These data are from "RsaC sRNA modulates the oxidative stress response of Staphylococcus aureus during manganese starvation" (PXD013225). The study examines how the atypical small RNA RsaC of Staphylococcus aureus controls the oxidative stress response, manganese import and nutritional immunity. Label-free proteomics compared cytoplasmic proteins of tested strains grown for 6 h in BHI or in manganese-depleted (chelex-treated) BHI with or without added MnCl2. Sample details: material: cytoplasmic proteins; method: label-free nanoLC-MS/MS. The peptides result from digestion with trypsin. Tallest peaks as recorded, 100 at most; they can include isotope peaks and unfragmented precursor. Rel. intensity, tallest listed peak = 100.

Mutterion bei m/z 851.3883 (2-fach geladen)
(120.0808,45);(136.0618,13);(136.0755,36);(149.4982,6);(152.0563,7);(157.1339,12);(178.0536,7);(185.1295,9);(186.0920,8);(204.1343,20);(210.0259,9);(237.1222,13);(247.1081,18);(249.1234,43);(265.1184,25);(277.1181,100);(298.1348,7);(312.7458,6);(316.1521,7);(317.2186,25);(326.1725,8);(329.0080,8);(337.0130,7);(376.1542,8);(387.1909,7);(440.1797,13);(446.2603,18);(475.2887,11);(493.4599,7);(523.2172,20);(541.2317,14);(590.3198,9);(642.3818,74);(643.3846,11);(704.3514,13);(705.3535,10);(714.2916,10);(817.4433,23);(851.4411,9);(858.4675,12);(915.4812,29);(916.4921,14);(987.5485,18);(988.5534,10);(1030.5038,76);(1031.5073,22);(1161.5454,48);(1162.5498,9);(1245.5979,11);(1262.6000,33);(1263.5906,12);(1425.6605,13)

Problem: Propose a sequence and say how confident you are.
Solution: FEYTMN[Deamidated]GTDPVELGK
Estimated confidence: high

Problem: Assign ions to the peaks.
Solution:
277.12	b2
1030.50	y10
642.38	y6
1161.55	y11
120.08	imm(F)
249.12	a2
136.08	imm(Y)
1262.60	y12
915.48	y9
317.22	y3
265.12	YT internal
1031.51	y10 13C
523.22	b4-H2O
204.13	y2
446.26	y4
247.11	YT-H2O internal
916.49	y9 13C
541.23	b4
237.12	YT-CO internal
1425.66	y13
440.18	b3
643.38	y6 13C
1162.55	y11 13C
326.17	PVE internal